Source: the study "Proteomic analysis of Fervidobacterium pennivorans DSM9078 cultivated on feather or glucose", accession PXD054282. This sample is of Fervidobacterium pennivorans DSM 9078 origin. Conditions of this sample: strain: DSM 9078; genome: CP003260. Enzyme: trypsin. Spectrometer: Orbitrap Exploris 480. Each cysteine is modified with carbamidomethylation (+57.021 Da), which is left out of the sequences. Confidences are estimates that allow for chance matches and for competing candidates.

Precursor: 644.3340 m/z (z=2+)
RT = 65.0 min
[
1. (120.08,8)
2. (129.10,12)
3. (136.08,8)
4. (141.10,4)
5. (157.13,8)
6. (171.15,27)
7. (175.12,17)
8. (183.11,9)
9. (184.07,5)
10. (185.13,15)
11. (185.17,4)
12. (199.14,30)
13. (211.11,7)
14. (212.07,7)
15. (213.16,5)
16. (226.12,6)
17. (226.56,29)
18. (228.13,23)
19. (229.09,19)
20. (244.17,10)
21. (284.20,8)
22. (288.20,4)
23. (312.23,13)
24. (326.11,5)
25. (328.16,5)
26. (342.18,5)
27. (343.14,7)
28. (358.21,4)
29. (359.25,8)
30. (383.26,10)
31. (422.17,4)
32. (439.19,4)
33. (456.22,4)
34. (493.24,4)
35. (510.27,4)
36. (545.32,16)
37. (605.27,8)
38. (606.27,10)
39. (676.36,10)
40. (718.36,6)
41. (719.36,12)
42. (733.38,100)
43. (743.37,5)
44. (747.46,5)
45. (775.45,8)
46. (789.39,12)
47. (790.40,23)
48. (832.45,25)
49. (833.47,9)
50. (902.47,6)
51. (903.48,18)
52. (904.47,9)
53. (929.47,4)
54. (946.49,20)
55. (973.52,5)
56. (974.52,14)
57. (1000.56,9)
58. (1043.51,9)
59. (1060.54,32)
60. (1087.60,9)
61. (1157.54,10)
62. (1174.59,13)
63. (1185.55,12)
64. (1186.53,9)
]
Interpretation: INNNVGMWAIR
Estimated confidence: 99%
Elemental formula: C56H90N18O15S | Calculated monoisotopic mass: 1286.6554 Da | Error: -1.5 ppm | Intensity explained: 45% | Bonds covered: 9 of 10 | Protein's organism: Fervidobacterium pennivorans | Order not shown by the fragments: W8-A9
Explained peaks:
157.13 int AI-28
175.12 y1
185.13 int AI
211.11 b2-17
228.13 b2
229.09 int NN
288.20 y2
328.16 int NNV
342.18 b3
343.14 int NNN
439.19 b4-17
456.22 b4
545.32 y4
676.36 y5
733.38 y6
832.45 y7
929.47 y8-17
946.49 y8
1043.51 y9-17
1060.54 y9
1174.59 y10
Probably mixed in: VVIAIALSCNPK, charge 2, m/z 642.87; its peaks: b2 199.14, y2 244.17, b3 312.23, y3 358.21, b4 383.26, y5 605.27, y6 718.36, y7 789.39, y8 902.47, y9 973.52